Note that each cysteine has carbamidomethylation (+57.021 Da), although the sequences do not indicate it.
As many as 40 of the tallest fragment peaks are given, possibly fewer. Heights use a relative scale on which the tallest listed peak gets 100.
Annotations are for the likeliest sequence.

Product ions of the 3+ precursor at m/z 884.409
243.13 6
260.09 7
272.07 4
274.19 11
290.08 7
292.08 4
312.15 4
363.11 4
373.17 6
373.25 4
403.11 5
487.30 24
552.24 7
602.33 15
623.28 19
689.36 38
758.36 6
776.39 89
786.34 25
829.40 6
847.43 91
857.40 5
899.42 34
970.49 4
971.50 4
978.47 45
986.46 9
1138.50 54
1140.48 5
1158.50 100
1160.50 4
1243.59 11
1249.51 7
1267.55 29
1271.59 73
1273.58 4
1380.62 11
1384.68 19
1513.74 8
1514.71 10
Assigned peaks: 274.19 = y2 +VR; 373.25 = y3 +V; 487.30 = y4 +N; 602.33 = y5 +D; 689.36 = y6 +S; 776.39 = y7 +S; 847.43 = y8 +A; 978.47 = y9 +M; 1138.50 = y10 +C; 1267.55 = y11 +E; 1380.62 = y12 +I; 552.24 = b5; 623.28 = b6 +A; 786.34 = b7 +Y; 899.42 = b8 +I; 986.46 = b9 +S; 1158.50 = b11 +GD; 1271.59 = b12 +I; 1384.68 = b13 +I; 1243.59 = a12; 243.13 = internal IE; 260.09 = internal SGD; 272.07 = internal EC-H2O; 290.08 = internal EC; 292.08 = internal CM; 363.11 = internal CMA; 373.17 = internal ISGD
Interpretation: ADDIHAYISGDIIECMASSDNVVR, probability 99%
PTMs: only the fixed ones | Elemental formula: C110H175N31O41S2 | Calculated monoisotopic mass: 2650.2003 Da | Matched intensity: 91% | Bonds covered: 17 of 23 | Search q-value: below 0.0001 | Protein's organism: Sordaria macrospora | Precursor neutral mass: 2650.205 Da

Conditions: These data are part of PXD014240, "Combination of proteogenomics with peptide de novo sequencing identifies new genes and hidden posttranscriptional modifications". The biological source of the sample is Sordaria macrospora. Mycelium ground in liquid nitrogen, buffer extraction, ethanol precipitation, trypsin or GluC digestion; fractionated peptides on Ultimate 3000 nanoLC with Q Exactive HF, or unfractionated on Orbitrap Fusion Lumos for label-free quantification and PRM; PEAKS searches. The sample: strain: R19027 (wild type); genotype: wild type; genome: PRJNA391581; material: mycelium; time: 7 days; medium: BMM liquid medium; method: trypsin digestion, pH 8. Digestion protease: trypsin.